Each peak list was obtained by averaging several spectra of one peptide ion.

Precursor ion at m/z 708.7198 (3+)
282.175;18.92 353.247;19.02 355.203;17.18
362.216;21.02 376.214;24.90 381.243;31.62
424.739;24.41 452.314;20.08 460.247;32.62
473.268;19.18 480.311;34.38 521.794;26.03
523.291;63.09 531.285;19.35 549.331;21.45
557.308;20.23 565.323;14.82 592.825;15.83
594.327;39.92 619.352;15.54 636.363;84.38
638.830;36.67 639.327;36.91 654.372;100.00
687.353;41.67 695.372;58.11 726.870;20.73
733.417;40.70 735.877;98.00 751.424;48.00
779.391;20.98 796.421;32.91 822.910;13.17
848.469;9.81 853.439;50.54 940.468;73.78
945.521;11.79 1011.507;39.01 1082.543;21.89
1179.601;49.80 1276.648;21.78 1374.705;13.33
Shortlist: {"APLVVSSPPPPAASGTTAPAHAK": "fair, 75%", "PALVVSSPPPPAASGTTAPAHAK": "speculative, 20%"}
Two adjacent residues could be the other way round.
Assignments, assuming the first:
mz,ion
282.175,b3
353.247,a4
355.203,y3
381.243,b4
452.314,a5
460.247,internal PPPPA
480.311,b5
523.291,y5
531.285,internal PPPPAA
549.331,b6-H2O
594.327,y6
636.363,b7-H2O
638.830,y14²⁺
639.327,y14²⁺+i
654.372,b7
687.353,y15²⁺
695.372,y7
726.870,y16-H2O²⁺
733.417,b8-H2O
735.877,y16²⁺
751.424,b8
779.391,y17²⁺
796.421,y8
822.910,y18²⁺
848.469,b9
853.439,y9
940.468,y10
945.521,b10
1011.507,y11
1082.543,y12
1179.601,y13
1276.648,y14

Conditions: Species: Zea mays. MS/MS fragmentation: CID.